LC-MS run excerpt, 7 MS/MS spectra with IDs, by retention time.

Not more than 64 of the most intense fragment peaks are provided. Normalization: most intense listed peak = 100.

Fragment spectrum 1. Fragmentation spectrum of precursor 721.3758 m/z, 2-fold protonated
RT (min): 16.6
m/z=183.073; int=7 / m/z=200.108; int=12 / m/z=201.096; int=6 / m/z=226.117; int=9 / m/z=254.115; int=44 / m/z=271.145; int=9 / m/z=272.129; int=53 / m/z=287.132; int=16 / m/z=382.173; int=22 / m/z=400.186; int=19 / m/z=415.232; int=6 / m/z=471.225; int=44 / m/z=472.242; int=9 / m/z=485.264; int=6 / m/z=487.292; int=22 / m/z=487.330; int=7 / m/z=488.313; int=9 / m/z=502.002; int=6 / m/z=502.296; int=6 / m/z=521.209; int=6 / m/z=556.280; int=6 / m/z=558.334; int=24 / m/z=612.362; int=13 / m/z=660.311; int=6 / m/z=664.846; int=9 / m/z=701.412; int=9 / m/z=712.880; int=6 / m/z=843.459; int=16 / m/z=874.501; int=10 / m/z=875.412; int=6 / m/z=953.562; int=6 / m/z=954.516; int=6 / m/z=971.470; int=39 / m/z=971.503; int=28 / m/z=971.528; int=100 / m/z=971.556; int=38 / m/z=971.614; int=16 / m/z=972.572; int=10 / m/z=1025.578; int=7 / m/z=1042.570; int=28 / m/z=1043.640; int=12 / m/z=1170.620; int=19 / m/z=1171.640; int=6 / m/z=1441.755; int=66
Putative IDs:
* (+42.01)-ASAQAPSSAAAPSRK, high, 99%
Formula: C59H100N20O22
Precursor mass error: +3.4 ppm
Share of listed intensity explained: 67%
Observed mass: 1440.737 Da
Identified fragments: 183.073 -> b2-H2O | 200.108 -> AQ internal | 254.115 -> b3-H2O | 271.145 -> AQA internal | 272.129 -> b3 | 287.132 -> SAQ internal | 382.173 -> b4-H2O | 400.186 -> b4 | 471.225 -> b5 | 487.292 -> y4 | 558.334 -> y5 | 612.362 -> y6-NH3 | 664.846 -> y14²⁺ | 712.880 -> p-NH3²⁺ | 874.501 -> y9 | 954.516 -> y10-NH3 | 971.528 -> y10 | 1025.578 -> y11-NH3 | 1042.570 -> y11 | 1170.620 -> y12 | 1171.640 -> y12+i | 1441.755 -> p

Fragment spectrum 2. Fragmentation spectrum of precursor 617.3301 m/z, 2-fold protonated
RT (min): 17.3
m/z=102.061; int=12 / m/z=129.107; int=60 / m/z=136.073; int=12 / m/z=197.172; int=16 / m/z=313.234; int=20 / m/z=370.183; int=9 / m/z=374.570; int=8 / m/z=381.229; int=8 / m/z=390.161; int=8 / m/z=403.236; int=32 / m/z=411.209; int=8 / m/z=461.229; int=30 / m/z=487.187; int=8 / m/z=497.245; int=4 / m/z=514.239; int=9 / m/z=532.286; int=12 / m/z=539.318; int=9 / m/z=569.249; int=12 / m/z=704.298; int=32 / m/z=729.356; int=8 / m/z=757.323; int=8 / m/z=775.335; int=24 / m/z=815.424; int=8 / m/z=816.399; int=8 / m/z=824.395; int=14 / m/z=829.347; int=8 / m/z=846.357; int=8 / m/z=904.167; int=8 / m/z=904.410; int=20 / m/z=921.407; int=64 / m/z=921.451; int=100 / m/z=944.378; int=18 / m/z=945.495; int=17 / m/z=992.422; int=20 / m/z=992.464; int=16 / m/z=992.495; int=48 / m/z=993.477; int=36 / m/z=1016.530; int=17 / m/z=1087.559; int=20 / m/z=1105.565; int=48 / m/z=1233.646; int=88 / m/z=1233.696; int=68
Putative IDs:
* KLAPEYENAAK, high, 99%
Formula: C55H88N14O18
Precursor mass error: +4.5 ppm
Share of listed intensity explained: 47%
Observed mass: 1232.646 Da
Identified fragments: 129.107 -> y1-H2O | 136.073 -> Imm-Y | 313.234 -> b3 | 403.236 -> y4 | 461.229 -> y8²⁺ | 532.286 -> y5 | 539.318 -> b5 | 704.298 -> PEYENA internal | 824.395 -> y7 | 904.410 -> y8-NH3 | 921.451 -> y8 | 945.495 -> b8 | 992.464 -> y9 | 1016.530 -> b9 | 1087.559 -> b10 | 1105.565 -> y10

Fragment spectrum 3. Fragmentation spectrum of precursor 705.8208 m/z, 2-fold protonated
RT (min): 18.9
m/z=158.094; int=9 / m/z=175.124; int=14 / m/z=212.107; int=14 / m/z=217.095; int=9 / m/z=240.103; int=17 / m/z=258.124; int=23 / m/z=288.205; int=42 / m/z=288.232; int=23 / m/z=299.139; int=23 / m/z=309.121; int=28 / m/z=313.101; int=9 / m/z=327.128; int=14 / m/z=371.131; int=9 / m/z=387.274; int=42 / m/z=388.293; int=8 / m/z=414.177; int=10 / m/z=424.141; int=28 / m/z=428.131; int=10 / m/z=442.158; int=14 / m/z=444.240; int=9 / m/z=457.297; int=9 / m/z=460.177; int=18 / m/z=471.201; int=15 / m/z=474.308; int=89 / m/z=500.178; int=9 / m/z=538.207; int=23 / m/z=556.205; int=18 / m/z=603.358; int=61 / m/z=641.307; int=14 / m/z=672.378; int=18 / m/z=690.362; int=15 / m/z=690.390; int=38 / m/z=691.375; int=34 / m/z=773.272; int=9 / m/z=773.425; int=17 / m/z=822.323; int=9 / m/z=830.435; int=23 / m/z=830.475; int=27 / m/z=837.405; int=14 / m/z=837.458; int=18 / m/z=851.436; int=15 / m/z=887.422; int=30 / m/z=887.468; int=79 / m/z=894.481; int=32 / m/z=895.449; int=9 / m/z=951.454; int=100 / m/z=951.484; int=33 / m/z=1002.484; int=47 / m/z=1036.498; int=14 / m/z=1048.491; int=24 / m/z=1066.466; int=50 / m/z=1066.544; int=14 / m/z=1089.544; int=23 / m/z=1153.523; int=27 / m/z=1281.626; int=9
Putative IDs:
* EGASDGGM(+15.99)SESVIR, fairly high, 90%
Formula: C54H91N17O25S
Precursor mass error: +12.6 ppm
Share of listed intensity explained: 60%
Observed mass: 1409.627 Da
Identified fragments: 158.094 -> y1-NH3 | 175.124 -> y1 | 240.103 -> b3-H2O | 288.205 -> y2 | 327.128 -> b4-H2O | 387.274 -> y3 | 442.158 -> b5-H2O | 457.297 -> y4-NH3 | 460.177 -> b5 | 474.308 -> y4 | 556.205 -> b7-H2O | 603.358 -> y5 | 641.307 -> y13²⁺ | 672.378 -> y6-H2O | 690.390 -> y6 | 773.425 -> y7-CH4SO | 830.435 -> y8-CH4SO | 837.405 -> y7 | 887.468 -> y9-CH4SO | 951.454 -> y9 | 1002.484 -> y10-CH4SO | 1048.491 -> y10-H2O | 1066.466 -> y10 | 1153.523 -> y11 | 1281.626 -> y13

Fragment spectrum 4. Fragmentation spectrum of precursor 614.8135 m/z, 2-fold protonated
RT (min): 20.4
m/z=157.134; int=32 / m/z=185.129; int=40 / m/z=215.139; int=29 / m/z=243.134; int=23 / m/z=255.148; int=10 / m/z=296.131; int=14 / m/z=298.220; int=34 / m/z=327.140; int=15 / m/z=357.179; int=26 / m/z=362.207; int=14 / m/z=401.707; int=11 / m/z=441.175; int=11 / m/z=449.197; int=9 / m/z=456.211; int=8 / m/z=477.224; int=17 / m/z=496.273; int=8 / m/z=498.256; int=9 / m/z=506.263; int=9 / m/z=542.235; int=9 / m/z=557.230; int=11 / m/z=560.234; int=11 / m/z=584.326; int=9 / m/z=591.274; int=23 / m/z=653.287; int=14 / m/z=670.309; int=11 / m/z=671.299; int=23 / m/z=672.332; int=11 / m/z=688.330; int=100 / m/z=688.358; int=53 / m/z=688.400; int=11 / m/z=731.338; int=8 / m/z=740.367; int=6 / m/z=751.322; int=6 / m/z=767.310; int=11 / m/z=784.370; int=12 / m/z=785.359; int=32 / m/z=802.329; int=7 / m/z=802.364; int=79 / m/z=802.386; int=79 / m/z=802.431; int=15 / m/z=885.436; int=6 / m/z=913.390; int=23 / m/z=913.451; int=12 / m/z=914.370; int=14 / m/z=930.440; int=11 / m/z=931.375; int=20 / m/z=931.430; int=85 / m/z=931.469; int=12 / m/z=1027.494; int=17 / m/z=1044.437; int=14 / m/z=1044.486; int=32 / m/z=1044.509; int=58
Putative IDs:
* AILENPNDNTK, high, 99%
Formula: C51H85N15O20
Precursor mass error: +2.4 ppm
Share of listed intensity explained: 59%
Observed mass: 1227.612 Da
Identified fragments: 157.134 -> a2 | 185.129 -> b2 | 215.139 -> LE-CO internal | 243.134 -> LE internal | 296.131 -> y5²⁺ | 298.220 -> b3 | 357.179 -> LEN internal | 362.207 -> y3 | 441.175 -> NPND internal | 477.224 -> y4 | 591.274 -> y5 | 670.309 -> y6-H2O | 671.299 -> y6-NH3 | 688.330 -> y6 | 784.370 -> y7-H2O | 785.359 -> y7-NH3 | 802.364 -> y7 | 913.390 -> y8-H2O | 914.370 -> y8-NH3 | 931.430 -> y8 | 1027.494 -> y9-NH3 | 1044.486 -> y9

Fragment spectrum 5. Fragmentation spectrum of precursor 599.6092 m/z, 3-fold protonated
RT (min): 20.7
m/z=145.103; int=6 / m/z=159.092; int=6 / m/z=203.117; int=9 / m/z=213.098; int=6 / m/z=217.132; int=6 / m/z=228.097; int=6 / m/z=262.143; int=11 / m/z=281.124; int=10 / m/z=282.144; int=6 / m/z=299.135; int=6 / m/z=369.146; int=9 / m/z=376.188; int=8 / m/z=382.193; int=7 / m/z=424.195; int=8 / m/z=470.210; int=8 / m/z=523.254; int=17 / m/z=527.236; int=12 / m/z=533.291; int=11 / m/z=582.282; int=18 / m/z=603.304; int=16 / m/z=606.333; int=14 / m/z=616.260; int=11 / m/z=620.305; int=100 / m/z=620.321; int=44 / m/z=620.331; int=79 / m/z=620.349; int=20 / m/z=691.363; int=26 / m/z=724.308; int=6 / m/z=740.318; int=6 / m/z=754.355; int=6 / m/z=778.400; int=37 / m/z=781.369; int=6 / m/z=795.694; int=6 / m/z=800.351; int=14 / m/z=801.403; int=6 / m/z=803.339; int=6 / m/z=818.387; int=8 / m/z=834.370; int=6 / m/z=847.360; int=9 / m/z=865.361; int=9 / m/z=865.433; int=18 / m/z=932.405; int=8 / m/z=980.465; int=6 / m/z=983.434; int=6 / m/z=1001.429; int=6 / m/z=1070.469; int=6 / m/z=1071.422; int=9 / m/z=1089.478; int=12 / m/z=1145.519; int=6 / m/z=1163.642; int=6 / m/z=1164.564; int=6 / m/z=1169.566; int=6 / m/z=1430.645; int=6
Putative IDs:
* ATGTESSPSNSSAPFNRS, fairly high, 90%
Formula: C72H113N23O31
Precursor mass error: +4.7 ppm
Share of listed intensity explained: 42%
Observed mass: 1795.806 Da
Identified fragments: 145.103 -> a2 | 262.143 -> y2 | 281.124 -> PSN-H2O internal | 299.135 -> PSN internal | 376.188 -> y3 | 424.195 -> y8-H2O²⁺ | 523.254 -> y4 | 582.282 -> y11²⁺ | 603.304 -> y5-NH3 | 616.260 -> b7-H2O | 620.321 -> y5 | 691.363 -> y6 | 778.400 -> y7 | 800.351 -> b9-H2O | 818.387 -> b9 | 865.433 -> y8 | 932.405 -> b10 | 1001.429 -> b11-H2O | 1089.478 -> b12-NH3 | 1145.519 -> y11-H2O

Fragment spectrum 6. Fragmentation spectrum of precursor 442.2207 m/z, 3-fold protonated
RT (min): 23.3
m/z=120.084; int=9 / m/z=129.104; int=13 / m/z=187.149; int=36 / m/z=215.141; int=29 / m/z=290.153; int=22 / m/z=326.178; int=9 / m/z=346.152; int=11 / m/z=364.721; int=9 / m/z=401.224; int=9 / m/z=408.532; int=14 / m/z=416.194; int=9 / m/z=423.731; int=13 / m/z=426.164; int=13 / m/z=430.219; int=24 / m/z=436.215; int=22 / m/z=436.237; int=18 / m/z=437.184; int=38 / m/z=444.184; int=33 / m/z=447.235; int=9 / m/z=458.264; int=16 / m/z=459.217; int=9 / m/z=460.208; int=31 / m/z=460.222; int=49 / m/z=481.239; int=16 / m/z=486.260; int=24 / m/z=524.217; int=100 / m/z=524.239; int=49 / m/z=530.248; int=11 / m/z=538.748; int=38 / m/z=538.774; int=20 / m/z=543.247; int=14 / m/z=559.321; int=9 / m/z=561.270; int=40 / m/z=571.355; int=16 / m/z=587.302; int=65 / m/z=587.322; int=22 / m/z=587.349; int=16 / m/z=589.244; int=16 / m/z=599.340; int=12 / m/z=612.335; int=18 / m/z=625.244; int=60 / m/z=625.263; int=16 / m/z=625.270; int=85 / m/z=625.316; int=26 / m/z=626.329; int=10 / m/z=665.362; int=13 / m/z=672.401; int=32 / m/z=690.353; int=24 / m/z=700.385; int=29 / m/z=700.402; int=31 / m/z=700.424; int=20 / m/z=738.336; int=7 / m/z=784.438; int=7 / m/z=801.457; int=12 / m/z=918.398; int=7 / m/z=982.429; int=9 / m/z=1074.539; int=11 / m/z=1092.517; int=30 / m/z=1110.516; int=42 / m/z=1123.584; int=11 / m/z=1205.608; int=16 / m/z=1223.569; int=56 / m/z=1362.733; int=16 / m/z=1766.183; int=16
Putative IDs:
* TLKDELTSM(+15.99)DR, high, 99%
Formula: C53H93N15O22S
Precursor mass error: +4.7 ppm
Share of listed intensity explained: 49%
Observed mass: 1323.640 Da
Identified fragments: 187.149 -> a2 | 215.141 -> b2 | 290.153 -> y2 | 401.224 -> b7²⁺ | 408.532 -> y10³⁺ | 436.215 -> p-H2O³⁺ | 436.237 -> b8-NH3²⁺ | 437.184 -> y3 | 458.264 -> b4 | 459.217 -> DELT internal | 460.222 -> y4-CH4SO | 486.260 -> LKDE internal | 524.217 -> y4 | 561.270 -> y5-CH4SO | 587.302 -> b5 | 625.263 -> y5 | 672.401 -> a6 | 700.385 -> b6 | 738.336 -> y6 | 784.438 -> b7-NH3 | 801.457 -> b7 | 982.429 -> y8 | 1092.517 -> y9-H2O | 1110.516 -> y9 | 1205.608 -> y10-H2O | 1223.569 -> y10

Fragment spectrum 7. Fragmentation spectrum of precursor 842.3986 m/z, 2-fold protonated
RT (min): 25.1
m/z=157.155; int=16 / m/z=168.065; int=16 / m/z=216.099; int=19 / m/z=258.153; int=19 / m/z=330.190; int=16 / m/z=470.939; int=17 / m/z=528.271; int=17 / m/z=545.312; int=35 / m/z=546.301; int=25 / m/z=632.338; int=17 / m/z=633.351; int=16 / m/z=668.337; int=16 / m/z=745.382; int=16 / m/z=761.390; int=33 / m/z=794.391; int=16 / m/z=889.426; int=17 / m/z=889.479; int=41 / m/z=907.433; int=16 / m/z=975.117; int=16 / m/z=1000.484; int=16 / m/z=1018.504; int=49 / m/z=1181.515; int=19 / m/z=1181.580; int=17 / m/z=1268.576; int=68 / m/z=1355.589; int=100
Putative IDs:
* SLQSSYEQESPSVSR, high, 99%
Formula: C69H110N20O29
Precursor mass error: +4.7 ppm
Share of listed intensity explained: 59%
Observed mass: 1682.783 Da
Identified fragments: 216.099 -> QS internal | 528.271 -> y5-NH3 | 545.312 -> y5 | 632.338 -> y6 | 761.390 -> y7 | 889.426 -> y8 | 1000.484 -> y9-H2O | 1018.504 -> y9 | 1181.515 -> y10 | 1268.576 -> y11 | 1355.589 -> y12

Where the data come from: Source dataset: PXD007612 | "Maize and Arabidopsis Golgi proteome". The study covers Arabidopsis thaliana and Zea mays. Digestion enzyme: trypsin. The mass spectrometer used for acquisition was TripleTOF 5600.